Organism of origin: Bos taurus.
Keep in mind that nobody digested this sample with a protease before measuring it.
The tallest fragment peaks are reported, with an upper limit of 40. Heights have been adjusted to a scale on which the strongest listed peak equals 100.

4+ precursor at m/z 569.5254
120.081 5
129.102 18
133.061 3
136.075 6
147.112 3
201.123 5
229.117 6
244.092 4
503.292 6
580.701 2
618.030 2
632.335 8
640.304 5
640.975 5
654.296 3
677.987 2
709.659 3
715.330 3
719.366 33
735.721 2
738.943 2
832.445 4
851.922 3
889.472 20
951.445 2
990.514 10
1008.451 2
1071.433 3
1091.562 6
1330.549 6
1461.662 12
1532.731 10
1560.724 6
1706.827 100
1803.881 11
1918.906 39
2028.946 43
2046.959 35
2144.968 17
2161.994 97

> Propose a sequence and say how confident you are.
* IDQDTYRYETTGLSEAREK, 0.99

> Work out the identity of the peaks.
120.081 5 ?
129.102 18 y1-H2O
133.061 3 ?
136.075 6 imm(Y)
147.112 3 y1
201.123 5 a2
229.117 6 b2
244.092 4 int(DQ)
503.292 6 y4
580.701 2 ?
618.030 2 ?
632.335 8 y5
640.304 5 y16 3+
640.975 5 ?
654.296 3 ?
677.987 2 ?
709.659 3 ?
715.330 3 ?
719.366 33 y6
735.721 2 ?
738.943 2 ?
832.445 4 y7
851.922 3 y14 2+
889.472 20 y8
951.445 2 y16-NH3 2+
990.514 10 y9
1008.451 2 ?
1071.433 3 ?
1091.562 6 y10
1330.549 6 ?
1461.662 12 ?
1532.731 10 ?
1560.724 6 ?
1706.827 100 ?
1803.881 11 y15
1918.906 39 y16
2028.946 43 y17-H2O
2046.959 35 y17
2144.968 17 y18-NH3
2161.994 97 y18

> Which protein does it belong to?
Syntaxin-binding protein 1 (STXBP2, F1MHC2), residues 259 to 277.